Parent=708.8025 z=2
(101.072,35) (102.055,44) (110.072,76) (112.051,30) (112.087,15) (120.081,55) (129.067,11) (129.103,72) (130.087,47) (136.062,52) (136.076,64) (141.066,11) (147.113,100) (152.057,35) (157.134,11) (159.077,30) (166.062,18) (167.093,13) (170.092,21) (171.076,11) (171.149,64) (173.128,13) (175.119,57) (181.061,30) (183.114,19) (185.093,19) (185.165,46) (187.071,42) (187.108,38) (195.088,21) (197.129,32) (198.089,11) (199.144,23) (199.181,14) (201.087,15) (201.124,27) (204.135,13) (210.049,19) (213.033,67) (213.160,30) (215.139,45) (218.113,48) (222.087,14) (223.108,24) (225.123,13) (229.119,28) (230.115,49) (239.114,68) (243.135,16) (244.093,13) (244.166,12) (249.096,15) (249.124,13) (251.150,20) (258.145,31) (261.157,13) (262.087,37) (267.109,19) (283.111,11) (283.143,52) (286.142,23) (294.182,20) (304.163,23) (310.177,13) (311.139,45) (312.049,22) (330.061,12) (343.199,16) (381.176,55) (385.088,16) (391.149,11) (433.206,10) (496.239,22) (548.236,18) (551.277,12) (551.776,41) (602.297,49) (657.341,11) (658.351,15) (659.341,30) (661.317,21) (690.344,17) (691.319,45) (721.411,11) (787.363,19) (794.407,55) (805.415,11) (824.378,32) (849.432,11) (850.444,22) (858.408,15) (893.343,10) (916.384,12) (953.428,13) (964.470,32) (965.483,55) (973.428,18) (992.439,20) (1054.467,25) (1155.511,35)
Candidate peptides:
* NM[Oxidation]TTEYLDEER [90%]
Mods: oxidation on M2; Molecular formula: C57H89N15O25S; Error: +2.1 ppm; Bond coverage: 9 of 10; Protein match: Guanine nucleotide exchange factor MSS4 (mdt-9, Q0KHC0); Position in protein: 49-59; Precursor neutral mass: 1415.590 Da; Order not fixed by the main ion series: N1-M2
Identified fragments:
y1: 175.119
y2: 304.163
y3: 433.206
y4: 548.236
y5: 661.317
y6: 824.378
y7: 953.428
y8: 1054.467
y9: 1155.511
b2: 262.087
b2-CH4SO: 198.089
Imm-E: 102.055
Imm-R-NH3: 112.087
Imm-Y: 136.076

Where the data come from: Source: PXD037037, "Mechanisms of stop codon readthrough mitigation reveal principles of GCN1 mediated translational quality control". Species in the dataset: Caenorhabditis elegans and Homo sapiens. The digest was prepared with trypsin. Spectra were acquired by HCD fragmentation; the instrument was Q Exactive HF.